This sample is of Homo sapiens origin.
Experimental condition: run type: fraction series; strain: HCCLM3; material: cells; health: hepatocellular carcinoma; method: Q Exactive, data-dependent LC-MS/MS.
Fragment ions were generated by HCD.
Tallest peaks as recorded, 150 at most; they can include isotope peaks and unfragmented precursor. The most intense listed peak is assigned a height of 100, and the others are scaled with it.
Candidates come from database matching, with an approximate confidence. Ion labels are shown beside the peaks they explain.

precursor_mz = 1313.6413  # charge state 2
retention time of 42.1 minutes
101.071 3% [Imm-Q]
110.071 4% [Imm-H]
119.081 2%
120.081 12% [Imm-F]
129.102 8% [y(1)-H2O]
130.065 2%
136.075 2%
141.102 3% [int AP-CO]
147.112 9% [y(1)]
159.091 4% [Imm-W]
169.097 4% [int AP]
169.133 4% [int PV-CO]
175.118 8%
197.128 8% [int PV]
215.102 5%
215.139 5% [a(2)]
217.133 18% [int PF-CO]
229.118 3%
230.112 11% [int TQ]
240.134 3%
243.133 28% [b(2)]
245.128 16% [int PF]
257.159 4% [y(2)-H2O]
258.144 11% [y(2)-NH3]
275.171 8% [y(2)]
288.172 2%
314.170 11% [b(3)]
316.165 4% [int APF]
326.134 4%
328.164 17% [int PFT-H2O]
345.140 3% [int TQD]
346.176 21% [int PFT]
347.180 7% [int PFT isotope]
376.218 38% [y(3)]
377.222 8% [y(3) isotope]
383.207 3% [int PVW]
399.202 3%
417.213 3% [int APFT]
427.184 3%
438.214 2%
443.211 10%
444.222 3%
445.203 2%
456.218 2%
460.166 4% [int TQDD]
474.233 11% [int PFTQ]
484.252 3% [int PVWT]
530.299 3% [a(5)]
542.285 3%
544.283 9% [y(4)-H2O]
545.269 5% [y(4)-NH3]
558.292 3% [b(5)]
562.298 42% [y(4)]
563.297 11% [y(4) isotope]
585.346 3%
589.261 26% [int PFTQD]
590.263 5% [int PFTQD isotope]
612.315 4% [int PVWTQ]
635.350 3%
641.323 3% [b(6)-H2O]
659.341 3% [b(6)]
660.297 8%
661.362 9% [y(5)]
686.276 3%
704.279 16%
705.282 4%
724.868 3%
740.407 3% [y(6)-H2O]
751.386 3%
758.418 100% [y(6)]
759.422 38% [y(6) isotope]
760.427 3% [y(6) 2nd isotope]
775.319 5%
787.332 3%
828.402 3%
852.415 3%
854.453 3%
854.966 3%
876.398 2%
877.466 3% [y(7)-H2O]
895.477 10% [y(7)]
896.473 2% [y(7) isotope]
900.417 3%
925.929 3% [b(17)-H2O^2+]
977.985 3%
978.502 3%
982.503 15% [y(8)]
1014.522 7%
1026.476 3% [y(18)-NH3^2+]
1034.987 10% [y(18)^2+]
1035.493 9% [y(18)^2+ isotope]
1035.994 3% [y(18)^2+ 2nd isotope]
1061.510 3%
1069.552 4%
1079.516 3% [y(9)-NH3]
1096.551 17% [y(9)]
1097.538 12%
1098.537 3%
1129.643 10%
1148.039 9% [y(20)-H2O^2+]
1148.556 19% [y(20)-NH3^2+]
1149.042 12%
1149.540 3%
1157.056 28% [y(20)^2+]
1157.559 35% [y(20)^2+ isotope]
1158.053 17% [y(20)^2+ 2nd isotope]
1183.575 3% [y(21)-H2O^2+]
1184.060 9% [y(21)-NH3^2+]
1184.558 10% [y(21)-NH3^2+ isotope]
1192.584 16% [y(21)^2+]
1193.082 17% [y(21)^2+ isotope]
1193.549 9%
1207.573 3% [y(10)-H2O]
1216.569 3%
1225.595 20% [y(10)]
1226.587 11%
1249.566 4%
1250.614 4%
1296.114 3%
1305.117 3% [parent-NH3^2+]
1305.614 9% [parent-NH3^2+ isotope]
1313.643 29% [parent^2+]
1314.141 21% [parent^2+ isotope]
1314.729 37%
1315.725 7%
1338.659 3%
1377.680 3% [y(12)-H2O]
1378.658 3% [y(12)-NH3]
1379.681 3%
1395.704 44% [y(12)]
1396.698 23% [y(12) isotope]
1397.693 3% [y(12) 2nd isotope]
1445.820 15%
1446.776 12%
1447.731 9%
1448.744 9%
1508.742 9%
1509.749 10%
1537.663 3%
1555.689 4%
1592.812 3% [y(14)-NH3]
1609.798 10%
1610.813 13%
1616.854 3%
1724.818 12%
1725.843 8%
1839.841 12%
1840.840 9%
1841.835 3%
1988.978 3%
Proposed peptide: LEAPFTQDDTLGLENSHPVWTQK [0.99]
Modifications: none | Elemental formula: C117H176N30O39 | Theoretical neutral mass: 2625.2711 Da | Error: -1.2 ppm | Intensity explained: 70% | Source protein: Transforming acidic coiled-coil-containing protein 3 (TACC3, Q9Y6A5) | Residues: 78-100 | Neutral mass: 2625.268 Da | Residues the ladder does not order: L1-E2, P4-F5, Q7-L11, G12-L13